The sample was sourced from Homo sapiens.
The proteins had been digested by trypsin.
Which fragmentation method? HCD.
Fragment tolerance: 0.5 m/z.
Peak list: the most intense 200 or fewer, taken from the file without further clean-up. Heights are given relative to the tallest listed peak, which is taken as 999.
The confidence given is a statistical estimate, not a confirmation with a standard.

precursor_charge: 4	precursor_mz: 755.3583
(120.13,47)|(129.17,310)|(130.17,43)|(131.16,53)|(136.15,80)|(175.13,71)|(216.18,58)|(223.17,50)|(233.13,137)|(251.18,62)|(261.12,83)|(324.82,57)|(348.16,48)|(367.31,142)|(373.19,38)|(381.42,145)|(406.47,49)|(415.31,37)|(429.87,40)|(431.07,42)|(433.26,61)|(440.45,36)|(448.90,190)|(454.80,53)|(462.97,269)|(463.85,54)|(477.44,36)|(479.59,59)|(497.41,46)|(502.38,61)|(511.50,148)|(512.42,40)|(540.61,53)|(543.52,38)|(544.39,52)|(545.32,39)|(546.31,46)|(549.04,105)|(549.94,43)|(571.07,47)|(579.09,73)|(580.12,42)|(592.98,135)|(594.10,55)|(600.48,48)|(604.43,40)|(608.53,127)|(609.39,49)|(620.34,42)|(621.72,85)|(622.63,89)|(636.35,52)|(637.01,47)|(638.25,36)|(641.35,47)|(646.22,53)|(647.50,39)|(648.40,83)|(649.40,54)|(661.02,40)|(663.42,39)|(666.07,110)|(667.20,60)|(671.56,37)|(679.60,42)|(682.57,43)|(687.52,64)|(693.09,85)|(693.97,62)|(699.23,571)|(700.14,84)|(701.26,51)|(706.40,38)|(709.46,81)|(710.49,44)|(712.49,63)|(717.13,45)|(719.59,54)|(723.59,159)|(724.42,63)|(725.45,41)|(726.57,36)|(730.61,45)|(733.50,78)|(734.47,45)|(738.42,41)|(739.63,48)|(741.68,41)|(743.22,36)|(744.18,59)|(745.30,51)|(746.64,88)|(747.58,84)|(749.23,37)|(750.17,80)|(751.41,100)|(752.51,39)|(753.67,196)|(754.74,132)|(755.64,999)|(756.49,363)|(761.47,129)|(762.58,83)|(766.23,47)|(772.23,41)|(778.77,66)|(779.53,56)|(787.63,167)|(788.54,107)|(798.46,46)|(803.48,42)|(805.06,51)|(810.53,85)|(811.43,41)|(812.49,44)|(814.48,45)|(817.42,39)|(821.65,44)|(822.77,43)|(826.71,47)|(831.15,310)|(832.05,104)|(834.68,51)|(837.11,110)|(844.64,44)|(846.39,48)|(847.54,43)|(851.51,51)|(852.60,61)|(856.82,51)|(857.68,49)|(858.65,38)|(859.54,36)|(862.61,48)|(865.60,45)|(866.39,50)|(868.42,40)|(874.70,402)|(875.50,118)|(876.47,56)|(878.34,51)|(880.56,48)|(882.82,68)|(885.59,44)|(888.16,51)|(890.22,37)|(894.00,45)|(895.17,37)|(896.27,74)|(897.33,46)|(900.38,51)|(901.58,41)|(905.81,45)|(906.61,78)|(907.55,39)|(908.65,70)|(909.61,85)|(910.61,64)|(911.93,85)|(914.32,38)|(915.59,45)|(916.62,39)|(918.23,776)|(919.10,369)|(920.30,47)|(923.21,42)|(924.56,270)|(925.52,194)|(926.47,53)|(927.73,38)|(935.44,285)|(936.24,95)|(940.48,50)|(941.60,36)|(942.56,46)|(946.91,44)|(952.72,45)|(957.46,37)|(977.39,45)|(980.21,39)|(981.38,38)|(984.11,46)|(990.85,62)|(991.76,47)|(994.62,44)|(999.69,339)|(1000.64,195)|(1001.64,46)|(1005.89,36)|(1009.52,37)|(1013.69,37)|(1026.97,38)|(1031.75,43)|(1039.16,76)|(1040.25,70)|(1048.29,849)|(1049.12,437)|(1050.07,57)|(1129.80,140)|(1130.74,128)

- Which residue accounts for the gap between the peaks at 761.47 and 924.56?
  The distance between the peaks is 163.09, which fits the residue mass of tyrosine (Y), 163.06.

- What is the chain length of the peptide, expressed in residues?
  The peptide has 25 residues.

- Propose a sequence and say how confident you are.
  SKASHHIYPYSSSQDDEEWLRPVMR 98%

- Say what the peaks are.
  175.13	y1
608.53	y9++
666.07	y10++
831.15	y13++
874.70	y14++
918.23	y15++
999.69	y16++
1048.29	y17++
699.23	y17+++
1129.80	y18++
935.44	y23+++
216.18	b2
648.40	b6
761.47	b7
381.42	b7++
924.56	b8
462.97	b8++
592.98	b10++
1039.16	y17-H2O++
511.50	b9++ or b5
723.59	b13++ or y11++
787.63	y12++ or b14++
136.15	immonium Y
925.52	b8 isotope

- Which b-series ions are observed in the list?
  b2, b6, b7, b8 and b10.